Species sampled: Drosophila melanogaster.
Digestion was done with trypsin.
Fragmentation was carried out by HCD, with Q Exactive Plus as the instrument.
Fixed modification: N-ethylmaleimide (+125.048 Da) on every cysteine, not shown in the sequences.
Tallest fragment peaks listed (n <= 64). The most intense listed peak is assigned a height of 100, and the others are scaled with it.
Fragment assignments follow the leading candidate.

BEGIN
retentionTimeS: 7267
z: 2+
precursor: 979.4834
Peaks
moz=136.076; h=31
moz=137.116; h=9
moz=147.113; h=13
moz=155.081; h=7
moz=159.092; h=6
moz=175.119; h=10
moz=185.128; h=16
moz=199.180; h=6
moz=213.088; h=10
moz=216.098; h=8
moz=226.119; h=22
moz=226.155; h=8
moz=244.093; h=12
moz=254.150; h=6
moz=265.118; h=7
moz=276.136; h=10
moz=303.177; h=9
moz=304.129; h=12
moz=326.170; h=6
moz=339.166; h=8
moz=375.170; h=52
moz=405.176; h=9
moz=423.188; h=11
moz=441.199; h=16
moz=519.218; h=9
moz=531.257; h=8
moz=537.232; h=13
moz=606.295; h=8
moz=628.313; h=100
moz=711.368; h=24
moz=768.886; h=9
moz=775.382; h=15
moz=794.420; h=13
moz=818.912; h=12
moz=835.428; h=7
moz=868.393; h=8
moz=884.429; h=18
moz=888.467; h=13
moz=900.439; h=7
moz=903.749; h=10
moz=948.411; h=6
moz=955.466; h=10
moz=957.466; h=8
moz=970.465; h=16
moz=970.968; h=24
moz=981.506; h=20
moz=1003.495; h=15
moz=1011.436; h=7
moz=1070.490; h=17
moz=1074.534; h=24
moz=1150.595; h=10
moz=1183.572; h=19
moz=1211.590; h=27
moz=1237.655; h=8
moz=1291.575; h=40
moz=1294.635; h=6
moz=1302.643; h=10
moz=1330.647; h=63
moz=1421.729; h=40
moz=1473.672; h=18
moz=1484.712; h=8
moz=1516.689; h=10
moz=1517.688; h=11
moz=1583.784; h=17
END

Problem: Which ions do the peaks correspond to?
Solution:
  147.113 y1
  375.170 y2
  531.257 y4
  628.313 y5
  775.382 y6
  888.467 y7
  1003.495 y8
  1074.534 y9
  1211.590 y10
  606.295 y10²⁺
  1421.729 y12
  711.368 y12²⁺
  818.912 y14²⁺
  900.439 y15²⁺
  423.188 b4
  537.232 b5
  884.429 b8
  955.466 b9
  1070.490 b10
  1183.572 b11
  1330.647 b12
  1484.712 b14
  1583.784 b15
  304.129 b3-H2O
  405.176 b4-H2O
  519.218 b5-H2O
  1302.643 a12
  970.465 precursor-H2O²⁺
  970.968 precursor-NH3²⁺
  155.081 int. PG
  216.098 int. TN
  254.150 int. PGV
  265.118 int. YT
  136.076 Imm-Y

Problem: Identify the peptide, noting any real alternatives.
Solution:
  ASYTNPLHADLFPGVCK [99%]

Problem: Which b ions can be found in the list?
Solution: b4, b5, b8, b9, b10, b11, b12, b14 and b15.